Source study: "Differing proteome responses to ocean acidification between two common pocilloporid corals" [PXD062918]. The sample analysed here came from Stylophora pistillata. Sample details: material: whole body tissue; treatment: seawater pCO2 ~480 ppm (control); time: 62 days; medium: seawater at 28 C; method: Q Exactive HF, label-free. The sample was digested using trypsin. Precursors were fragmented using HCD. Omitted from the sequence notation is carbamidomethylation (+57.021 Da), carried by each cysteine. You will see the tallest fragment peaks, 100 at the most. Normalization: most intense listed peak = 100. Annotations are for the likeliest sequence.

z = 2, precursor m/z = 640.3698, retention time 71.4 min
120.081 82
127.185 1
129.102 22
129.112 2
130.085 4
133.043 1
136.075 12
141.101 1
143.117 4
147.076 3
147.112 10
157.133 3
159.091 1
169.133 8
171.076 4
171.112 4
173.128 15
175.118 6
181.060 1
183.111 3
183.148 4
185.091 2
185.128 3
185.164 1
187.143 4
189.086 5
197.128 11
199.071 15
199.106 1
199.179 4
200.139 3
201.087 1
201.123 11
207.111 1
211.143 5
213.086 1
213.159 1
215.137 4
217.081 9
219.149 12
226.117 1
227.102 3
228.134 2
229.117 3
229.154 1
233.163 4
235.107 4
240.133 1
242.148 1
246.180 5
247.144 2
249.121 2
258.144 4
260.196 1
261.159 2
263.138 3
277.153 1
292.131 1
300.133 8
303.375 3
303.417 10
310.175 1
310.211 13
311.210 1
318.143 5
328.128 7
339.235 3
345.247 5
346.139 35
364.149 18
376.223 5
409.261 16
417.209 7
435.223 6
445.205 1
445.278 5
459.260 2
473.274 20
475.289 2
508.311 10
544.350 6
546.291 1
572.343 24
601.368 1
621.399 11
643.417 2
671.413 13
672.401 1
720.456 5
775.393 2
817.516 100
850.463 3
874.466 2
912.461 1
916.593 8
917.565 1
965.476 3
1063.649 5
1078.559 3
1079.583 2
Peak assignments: 147.11 -> y1, 246.18 -> y2, 345.25 -> y3, 508.31 -> y4, 621.40 -> y5, 720.46 -> y6, 817.52 -> y7, 409.26 -> y7 2+, 1063.65 -> y9, 217.08 -> b2, 364.15 -> b3, 129.10 -> y1-H2O, 130.09 -> y1-NH3, 229.15 -> y2-NH3, 199.07 -> b2-H2O, 346.14 -> b3-H2O, 445.21 -> b4-H2O, 189.09 -> a2, 169.13 -> int. VP-CO, 185.16 -> int. VL-CO, 197.13 -> int. VP, 207.11 -> int. SF-CO, 213.16 -> int. VL, 219.15 -> int. FV-CO, 235.11 -> int. SF, 247.14 -> int. FV, 263.14 -> int. YV, 277.15 -> int. LY, 310.21 -> int. PVL, 376.22 -> int. VLY, 473.27 -> int. PVLY, 475.29 -> int. VLYV, 572.34 -> int. PVLYV, 671.41 -> int. PVLYVV, 120.08 -> Imm-F, 136.08 -> Imm-Y
Match: ESFVPVLYVVK, 99%
Theoretical neutral mass: 1278.7224 Da | Precursor mass error: +2.1 ppm | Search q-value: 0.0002 | Measured neutral mass: 1278.725 Da | Stretches of unproven order: E1-S2